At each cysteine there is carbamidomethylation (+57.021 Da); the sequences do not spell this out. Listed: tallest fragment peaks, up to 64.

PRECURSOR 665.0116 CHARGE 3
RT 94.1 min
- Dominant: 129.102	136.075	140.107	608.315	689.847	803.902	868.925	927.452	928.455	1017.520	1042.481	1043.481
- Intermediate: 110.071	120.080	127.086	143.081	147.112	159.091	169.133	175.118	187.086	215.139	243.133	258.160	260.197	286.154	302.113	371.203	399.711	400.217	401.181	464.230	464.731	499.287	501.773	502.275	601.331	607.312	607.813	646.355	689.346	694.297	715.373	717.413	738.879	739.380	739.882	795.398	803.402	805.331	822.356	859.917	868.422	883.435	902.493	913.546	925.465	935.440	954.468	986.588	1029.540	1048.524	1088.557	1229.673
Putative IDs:
1) K[Propionyl]SQVFSTAADGQTQVEIK	0.85
2) anything else	0.15
PTMs: propionylation on K1
Chemical formula: C86H141N23O31
Error: -1.7 ppm
Observed mass: 1992.013 Da
Residues the ladder does not order: K1-Q3, S6-A8, G11-Q12, T13-E16
Peak annotations:
y9+ 1017.520
y1-H2O+ 129.102
b4+ 499.287
y10+ 1088.557
imm(F) 120.080
b6-H2O+ 715.373
y6+ 717.413
y1+ 147.112
y8+ 902.493
b5+ 646.355
b3+ 400.217
y2+ 260.197

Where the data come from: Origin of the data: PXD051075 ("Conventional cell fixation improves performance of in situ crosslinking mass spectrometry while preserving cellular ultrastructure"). Organisms in this study: Escherichia coli and Homo sapiens. Live, formaldehyde-fixed or fixed+permeabilized A549 cells labeled with 1 mM NHS ester for 30 min, Tris-quenched, formaldehyde reversed by boiling, SP3 cleanup, trypsin digest, C18 ZipTip; nanoLC C18 50 cm, Orbitrap Eclipse DDA stepped HCD. The sample: strain: A549; material: cells; treatment: 4% formaldehyde fixation; dose: 1 mM labeling reagent; time: 30 min labeling; medium: Ham's F-12K with 10% FBS. Proteins were subjected to digestion with trypsin. Acquisition details: instrument Orbitrap Eclipse, fragmentation HCD.